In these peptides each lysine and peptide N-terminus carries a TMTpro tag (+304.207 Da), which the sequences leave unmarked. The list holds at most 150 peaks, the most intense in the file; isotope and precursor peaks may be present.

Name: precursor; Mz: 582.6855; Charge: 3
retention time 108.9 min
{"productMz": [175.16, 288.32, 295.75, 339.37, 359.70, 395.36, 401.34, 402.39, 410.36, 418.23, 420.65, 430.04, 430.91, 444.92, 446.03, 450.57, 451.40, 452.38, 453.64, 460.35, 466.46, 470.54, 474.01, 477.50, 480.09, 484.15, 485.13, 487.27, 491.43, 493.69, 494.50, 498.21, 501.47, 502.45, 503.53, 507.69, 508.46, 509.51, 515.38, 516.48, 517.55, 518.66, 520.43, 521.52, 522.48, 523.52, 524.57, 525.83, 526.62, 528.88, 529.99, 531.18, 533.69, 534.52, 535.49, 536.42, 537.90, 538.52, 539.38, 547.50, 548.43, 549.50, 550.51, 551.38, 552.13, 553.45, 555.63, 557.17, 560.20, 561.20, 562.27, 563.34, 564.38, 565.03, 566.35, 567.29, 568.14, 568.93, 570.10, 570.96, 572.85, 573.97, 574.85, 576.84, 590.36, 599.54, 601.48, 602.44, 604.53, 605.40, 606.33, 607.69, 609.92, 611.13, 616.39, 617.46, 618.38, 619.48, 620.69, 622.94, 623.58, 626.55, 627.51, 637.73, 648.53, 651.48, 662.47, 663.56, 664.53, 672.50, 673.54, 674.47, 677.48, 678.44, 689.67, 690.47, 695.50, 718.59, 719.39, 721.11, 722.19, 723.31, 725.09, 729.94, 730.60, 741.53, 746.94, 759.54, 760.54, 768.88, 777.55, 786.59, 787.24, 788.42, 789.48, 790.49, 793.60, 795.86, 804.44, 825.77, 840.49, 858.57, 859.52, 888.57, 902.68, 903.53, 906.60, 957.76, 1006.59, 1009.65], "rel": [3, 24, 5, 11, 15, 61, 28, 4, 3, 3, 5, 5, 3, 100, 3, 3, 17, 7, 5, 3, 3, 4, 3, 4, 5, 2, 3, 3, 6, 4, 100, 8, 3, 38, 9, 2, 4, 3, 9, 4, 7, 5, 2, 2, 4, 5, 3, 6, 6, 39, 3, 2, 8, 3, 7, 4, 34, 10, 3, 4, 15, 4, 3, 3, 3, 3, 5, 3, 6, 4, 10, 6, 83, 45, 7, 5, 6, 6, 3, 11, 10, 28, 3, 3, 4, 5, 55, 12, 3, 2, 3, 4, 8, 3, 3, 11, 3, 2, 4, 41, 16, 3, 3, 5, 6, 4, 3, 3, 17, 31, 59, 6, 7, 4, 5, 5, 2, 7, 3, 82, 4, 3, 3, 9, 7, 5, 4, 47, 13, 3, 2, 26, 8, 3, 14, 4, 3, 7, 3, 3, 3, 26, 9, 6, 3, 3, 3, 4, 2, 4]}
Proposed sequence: ADVQAVVSAVTLLR - very strong
Modified residues: only the fixed ones
Chemical formula: C71[13C]7H137N19[15N]2O23
Calculated monoisotopic mass: 1745.0372 Da
Error: -1.4 ppm
Matched intensity: 57%
Cleavages seen: 10 of 13
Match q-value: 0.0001
Source protein: Unhealthy ribosome biogenesis protein 2 homolog (URB2, Q14146)
Organism: Homo sapiens
Labelled peaks: 175.16 (y(1)); 288.32 (y(2)); 401.34 (y(3)); 402.39 (y(3) M+1); 444.92 (b(6)++); 494.50 (b(7)++); 502.45 (y(4)); 503.53 (y(4) M+1); 528.88 (b(8)-H2O++); 537.90 (b(8)++); 564.38 (b(9)-H2O++); 590.36 (b(3)); 601.48 (y(5)); 602.44 (y(5) M+1); 622.94 (b(10)++); 664.53 (b(11)-H2O++); 672.50 (y(6)); 673.54 (b(11)++); 721.11 (b(12)-H2O++); 729.94 (b(12)++); 759.54 (y(7)); 760.54 (y(7) M+1); 786.59 (b(13)++); 789.48 (b(5)); 790.49 (b(5) M+1); 858.57 (y(8)); 859.52 (y(8) M+1); 888.57 (b(6)); 957.76 (y(9))

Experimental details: This one is from Homo sapiens. HEK293T cells were subjected to Torin1 treatment or withdrawal of single amino acids, and newly synthesized proteins were labelled with azidohomoalanine, enriched on streptavidin and quantified by TMTpro 16plex. Experimental condition: strain: HEK293T; material: cultured cells; extract: AHA-labelled newly synthesized proteins, streptavidin enrichment. The peptides result from digestion with trypsin. Instrument: Orbitrap Fusion Lumos; fragmentation: CID. Fragment masses are of low resolution, good to about 0.5 m/z.